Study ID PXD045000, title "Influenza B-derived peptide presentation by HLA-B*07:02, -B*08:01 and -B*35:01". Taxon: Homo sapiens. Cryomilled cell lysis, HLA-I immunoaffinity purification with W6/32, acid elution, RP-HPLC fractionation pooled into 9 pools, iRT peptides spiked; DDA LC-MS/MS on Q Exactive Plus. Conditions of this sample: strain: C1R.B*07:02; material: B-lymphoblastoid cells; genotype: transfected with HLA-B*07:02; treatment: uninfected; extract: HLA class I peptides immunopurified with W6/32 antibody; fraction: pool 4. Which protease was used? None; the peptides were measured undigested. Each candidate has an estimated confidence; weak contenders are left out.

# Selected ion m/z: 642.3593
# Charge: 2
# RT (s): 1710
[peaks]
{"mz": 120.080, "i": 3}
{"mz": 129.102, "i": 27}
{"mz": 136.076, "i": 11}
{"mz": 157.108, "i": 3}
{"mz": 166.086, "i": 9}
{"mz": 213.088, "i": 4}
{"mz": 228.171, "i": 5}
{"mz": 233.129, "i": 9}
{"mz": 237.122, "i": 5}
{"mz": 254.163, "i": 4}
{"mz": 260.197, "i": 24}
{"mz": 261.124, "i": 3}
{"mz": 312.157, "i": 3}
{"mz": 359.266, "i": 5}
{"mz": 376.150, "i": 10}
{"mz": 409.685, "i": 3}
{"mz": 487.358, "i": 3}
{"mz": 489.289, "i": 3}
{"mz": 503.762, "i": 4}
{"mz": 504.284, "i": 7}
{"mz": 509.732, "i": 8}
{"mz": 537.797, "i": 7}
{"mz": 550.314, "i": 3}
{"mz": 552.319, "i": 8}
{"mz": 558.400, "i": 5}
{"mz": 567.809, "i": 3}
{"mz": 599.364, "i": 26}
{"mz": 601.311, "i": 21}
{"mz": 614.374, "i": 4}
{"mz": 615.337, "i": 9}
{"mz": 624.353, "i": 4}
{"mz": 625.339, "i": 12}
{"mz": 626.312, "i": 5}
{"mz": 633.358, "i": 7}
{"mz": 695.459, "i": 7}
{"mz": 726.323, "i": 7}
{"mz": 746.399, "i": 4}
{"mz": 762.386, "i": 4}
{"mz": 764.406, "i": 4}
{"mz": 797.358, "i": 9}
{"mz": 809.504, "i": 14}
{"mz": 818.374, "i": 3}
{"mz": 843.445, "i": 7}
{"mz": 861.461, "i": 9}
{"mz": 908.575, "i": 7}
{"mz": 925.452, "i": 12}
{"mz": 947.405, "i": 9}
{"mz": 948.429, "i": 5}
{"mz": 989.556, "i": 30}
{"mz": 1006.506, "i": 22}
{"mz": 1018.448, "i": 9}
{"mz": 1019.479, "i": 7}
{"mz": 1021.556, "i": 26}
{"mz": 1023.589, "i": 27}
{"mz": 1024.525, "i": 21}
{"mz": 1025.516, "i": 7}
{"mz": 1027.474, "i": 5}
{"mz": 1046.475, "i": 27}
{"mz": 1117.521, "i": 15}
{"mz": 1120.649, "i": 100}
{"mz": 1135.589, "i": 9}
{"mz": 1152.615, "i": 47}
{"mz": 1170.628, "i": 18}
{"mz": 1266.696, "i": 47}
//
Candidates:
1. YPDVNHAKVKL, 0.99
Molecular formula: C59H94N16O16
Share of listed intensity explained: 49%
Bonds covered: 10 of 10
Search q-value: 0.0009
Protein: Malate dehydrogenase, cytoplasmic (MDH1, P40925)
Location: 192-202
Organism: Homo sapiens
Precursor neutral mass: 1282.704 Da
Residues the ladder does not order: none
Ion assignments:
136.076	Imm-Y
213.088	int PD
228.171	int KV
233.129	a2
260.197	y2
261.124	b2
312.157	int PDV
359.266	y3
376.150	b3
487.358	y4
503.762	b9-H2O++
552.319	y10-NH3++
558.400	y5
567.809	b10-H2O++
633.358	prec-H2O++
695.459	y6
726.323	b6
797.358	b7
809.504	y7
908.575	y8
925.452	b8
1006.506	b9-H2O
1023.589	y9
1024.525	b9
1120.649	y10
1135.589	b10-NH3
1152.615	b10